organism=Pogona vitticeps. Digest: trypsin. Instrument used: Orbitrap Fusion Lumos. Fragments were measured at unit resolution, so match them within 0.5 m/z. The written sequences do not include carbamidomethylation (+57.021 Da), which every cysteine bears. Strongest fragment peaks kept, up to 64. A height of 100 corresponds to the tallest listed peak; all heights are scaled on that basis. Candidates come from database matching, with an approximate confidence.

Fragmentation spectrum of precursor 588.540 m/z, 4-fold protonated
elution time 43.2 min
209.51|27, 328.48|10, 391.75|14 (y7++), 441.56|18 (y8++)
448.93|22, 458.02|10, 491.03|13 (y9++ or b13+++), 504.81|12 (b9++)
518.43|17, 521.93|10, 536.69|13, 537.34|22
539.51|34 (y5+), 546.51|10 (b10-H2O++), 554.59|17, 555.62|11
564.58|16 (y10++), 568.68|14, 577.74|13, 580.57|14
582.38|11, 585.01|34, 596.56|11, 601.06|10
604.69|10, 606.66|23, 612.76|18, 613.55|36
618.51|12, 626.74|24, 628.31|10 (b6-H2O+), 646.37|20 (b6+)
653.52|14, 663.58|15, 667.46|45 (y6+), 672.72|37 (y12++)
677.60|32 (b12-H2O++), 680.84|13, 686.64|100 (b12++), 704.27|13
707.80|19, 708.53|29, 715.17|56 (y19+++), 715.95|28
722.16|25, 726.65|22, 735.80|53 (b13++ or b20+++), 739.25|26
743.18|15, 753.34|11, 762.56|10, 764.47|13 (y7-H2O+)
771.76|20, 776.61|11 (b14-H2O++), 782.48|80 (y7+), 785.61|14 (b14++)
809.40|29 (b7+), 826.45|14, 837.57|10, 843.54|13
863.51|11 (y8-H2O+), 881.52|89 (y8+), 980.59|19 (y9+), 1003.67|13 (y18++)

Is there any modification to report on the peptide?
No modification to report.

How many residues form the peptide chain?
Number of residues: 21.

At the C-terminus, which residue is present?
That is lysine (K).

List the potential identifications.
HAHGDQYKATDFVVDKSGTFK
Reliability: 0.99